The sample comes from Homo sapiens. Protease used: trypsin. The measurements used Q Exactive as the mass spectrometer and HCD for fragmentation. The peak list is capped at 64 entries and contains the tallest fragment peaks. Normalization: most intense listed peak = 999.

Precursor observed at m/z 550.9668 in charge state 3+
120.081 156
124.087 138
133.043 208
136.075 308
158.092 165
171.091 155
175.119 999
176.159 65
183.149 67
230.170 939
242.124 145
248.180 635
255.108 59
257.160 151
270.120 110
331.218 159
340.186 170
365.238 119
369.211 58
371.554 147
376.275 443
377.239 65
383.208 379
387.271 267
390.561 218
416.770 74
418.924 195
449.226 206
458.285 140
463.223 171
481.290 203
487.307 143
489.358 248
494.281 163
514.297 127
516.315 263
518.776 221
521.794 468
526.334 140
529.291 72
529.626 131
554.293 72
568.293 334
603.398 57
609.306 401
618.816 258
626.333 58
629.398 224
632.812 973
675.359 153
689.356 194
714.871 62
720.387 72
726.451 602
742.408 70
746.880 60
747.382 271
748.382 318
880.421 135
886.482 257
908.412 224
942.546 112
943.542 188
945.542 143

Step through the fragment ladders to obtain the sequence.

The precursor at m/z 550.9668, charge 3+, has a neutral mass of 1649.879 Da.

Start at 19.018 (water plus a proton) and follow the y series from the C-terminus:
y1 175.119: +156.101 = R
y3 387.271: +212.152 = possibly L/I + V
y4 516.315: +129.044 = E
y5 629.398: +113.083 = L/I
y6 726.451: +97.053 = P
y7 886.482: +160.031 = C(+57.02)
Between the last y ion and the whole peptide (MH+): 764.40 = a stretch that the mass alone does not identify

Here is the b series, read from the N-terminus and starting from a proton (1.007):
b1 331.218: +330.211 = T with the terminal +229.16
b2 494.281: +163.063 = Y
b3 609.306: +115.025 = D

b 609.306 plus y 886.482 differs from the neutral mass plus two protons by 156.11 = R

Together the steps give [+229.1629]-TYDRC[+57.0215]PLE[gap 212.152]R, with each open stretch written as its mass. L stands for leucine or isoleucine, which have the same mass.

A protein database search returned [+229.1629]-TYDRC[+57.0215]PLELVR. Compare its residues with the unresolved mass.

LV accounts for the 212.152 gap (calc. 212.152).
Calculated mass 1649.876 Da; observed 1649.879 Da.

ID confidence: very strong, 99%
Fragment annotation: y1+ = 175.119, y3+ = 387.271, y4+ = 516.315, y5+ = 629.398, y6+ = 726.451, y7+ = 886.482, y8++ = 521.794, b1+ = 331.218, b2+ = 494.281, b3+ = 609.306, b4++ = 383.208, b5++ = 463.223, b7++ = 568.293, b8++ = 632.812, b9++ = 689.356, y1-NH3+ = 158.092, y2-NH3+ = 257.160, b4-NH3+ = 748.382, b5-NH3+ = 908.412, int PLE = 340.186, imm(C(cam)) = 133.043, imm(Y) = 136.075, tag ion = 230.170